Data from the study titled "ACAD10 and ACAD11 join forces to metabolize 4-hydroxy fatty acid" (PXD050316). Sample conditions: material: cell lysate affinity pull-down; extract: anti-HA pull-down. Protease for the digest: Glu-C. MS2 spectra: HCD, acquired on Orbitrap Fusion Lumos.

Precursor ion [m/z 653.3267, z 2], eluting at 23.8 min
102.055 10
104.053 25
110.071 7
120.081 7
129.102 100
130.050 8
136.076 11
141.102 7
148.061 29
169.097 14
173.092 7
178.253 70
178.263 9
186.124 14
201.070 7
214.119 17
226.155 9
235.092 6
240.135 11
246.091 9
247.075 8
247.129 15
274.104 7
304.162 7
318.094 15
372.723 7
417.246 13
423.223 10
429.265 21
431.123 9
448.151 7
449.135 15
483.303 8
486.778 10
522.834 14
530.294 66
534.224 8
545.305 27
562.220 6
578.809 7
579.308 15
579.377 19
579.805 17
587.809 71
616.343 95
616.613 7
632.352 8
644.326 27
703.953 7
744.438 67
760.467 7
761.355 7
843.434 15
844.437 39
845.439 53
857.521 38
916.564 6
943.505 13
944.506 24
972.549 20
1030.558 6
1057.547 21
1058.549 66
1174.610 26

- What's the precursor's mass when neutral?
  1304.639 Da [(m/z − 1.00728) × 2].

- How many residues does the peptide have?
  Number of residues: 11.

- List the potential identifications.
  {"MN[Deamidated]SDLKAQLRE": "99%"}

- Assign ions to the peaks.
  immonium E (102.055), immonium M (104.053), y1-H2O (130.050), y1 (148.061), b2 (247.075), y2 (304.162), N[Deamidated]SD internal (318.094), y6++ (372.723), y3 (417.246), y7++ (429.265), b4-H2O (431.123), b4 (449.135), y8++ (486.778), y9++ (530.294), a5 (534.224), y4 (545.305), b5 (562.220), y10-H2O++ (578.809), b10++ (579.805), y10++ (587.809), y5 (616.343), prec-H2O++ (644.326), y6 (744.438), b7 (761.355), y7 (857.521), y8 (972.549), y10 (1174.610)

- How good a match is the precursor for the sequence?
  The theoretical value, m/z 653.3270, yields a relative error of -0.5 ppm.

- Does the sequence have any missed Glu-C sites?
  No, none.

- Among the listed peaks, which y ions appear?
  y1, y2, y3, y4, y5, y6, y7, y8, y9 and y10.

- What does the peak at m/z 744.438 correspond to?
  m/z 744.438 represents y6, namely the last 6 residues (KAQLRE), charge 1+.